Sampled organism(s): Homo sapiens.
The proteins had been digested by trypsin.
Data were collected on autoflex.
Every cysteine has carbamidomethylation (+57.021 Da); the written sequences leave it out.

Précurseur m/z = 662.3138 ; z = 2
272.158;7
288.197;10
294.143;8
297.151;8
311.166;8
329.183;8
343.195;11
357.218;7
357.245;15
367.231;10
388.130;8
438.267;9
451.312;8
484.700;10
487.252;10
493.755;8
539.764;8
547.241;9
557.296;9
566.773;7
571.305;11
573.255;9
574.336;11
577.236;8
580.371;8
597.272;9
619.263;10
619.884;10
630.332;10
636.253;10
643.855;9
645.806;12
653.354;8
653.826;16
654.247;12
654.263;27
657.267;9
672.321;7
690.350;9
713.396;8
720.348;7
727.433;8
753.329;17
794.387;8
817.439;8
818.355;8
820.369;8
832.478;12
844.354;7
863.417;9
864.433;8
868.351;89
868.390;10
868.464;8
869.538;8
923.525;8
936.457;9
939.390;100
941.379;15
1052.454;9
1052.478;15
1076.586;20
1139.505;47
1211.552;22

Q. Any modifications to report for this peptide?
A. Nope.

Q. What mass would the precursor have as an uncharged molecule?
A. Neutral mass: 1322.613 Da; formula: (m/z − 1.00728) × 2.

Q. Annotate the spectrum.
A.
654.263 y5+
753.329 y6+ +V
868.351 y7+ +D
939.390 y8+ +A
1052.478 y9+ +I
1139.505 y10+ +S
272.158 b3+ +IAS
571.305 b6+ +IAD
636.253 y5-H2O+
597.272 y11-NH3++
367.231 b4-H2O+
438.267 b5-H2O+
343.195 internal ASIA

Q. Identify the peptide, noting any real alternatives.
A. IASIADVCESMK, probability 0.99